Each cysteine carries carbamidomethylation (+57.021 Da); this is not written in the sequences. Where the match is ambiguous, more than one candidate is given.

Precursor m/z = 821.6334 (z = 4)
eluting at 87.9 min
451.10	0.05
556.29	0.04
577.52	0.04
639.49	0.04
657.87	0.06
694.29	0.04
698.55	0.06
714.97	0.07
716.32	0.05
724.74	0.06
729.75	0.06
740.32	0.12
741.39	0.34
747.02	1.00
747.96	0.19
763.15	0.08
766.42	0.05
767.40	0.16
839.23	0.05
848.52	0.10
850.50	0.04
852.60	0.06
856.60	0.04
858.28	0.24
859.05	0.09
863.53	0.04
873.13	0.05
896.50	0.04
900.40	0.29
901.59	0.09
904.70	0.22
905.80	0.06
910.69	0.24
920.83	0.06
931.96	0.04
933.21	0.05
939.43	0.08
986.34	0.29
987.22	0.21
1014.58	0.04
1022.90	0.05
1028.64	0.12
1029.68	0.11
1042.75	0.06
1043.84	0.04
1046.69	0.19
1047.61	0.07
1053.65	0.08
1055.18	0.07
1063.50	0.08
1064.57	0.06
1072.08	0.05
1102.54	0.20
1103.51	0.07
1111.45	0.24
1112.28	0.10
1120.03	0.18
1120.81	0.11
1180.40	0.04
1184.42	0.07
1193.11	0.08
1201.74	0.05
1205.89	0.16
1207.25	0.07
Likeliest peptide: SLGPNSCSAN[+0.9840]GPGLYLIHGPNLYCYSDVEK (40%); SLGPNSCSANGPGLYLIHGPN[+0.9840]LYCYSDVEK (20%)
The fragments leave the site open.
Peak identities (top candidate):
  556.29 b_6
  716.32 b_7
  740.32 y_6
  747.02 y_19³⁺
  900.40 y_7
  901.59 y_7+i
  904.70 y_15²⁺
  939.43 y_25³⁺
  986.34 y_16²⁺
  1042.75 y_17²⁺
  1063.50 y_8
  1064.57 y_8+i
  1120.03 y_19²⁺
  1205.89 y_21²⁺

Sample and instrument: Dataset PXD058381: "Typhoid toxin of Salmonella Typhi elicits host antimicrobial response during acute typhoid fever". Species of origin: Homo sapiens. Sample details: material: blood plasma, immunodepleted of 14 abundant proteins. The protease here was trypsin. These are CID spectra acquired on LTQ Orbitrap Elite. Fragment masses are of low resolution, good to about 0.5 m/z.